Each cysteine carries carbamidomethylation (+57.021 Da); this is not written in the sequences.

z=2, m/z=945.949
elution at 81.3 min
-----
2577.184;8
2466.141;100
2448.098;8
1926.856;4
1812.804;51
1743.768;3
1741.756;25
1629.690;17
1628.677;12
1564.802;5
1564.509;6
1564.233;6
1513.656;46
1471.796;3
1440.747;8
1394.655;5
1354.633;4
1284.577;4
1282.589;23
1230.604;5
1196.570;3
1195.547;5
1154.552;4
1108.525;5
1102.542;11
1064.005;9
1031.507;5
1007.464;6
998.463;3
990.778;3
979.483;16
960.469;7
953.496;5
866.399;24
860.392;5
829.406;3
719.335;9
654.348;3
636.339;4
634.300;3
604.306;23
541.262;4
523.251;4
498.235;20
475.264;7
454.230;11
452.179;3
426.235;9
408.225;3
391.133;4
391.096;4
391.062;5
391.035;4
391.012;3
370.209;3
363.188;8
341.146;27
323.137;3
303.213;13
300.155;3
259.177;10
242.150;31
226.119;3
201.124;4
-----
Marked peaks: y3 +SEK at 363.188, y8 at 960.469, y9 +A at 1031.507, y10 +A at 1102.542, y11 +Q at 1230.604, b4 at 498.235, b7 +YQA at 860.392, b10 +AYT at 1195.547
Putative peptide: (pyro)-QSLWYQAAYTYAVSEK (prob. 90%)
PTMs: cyclisation to pyroglutamate on the N-terminus; Elemental formula: C89H123N19O27; Source protein: Thioredoxin family protein (FUT82_13840, A0A0B7GT42); Neutral mass: 1889.883 Da; Residues the ladder does not order: Q1-W4, Y9-T10, Y11-V13, S14-K16

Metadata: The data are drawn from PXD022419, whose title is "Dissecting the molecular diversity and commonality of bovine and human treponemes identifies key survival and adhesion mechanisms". The peptides result from digestion with trypsin. Source instrument: Q Exactive.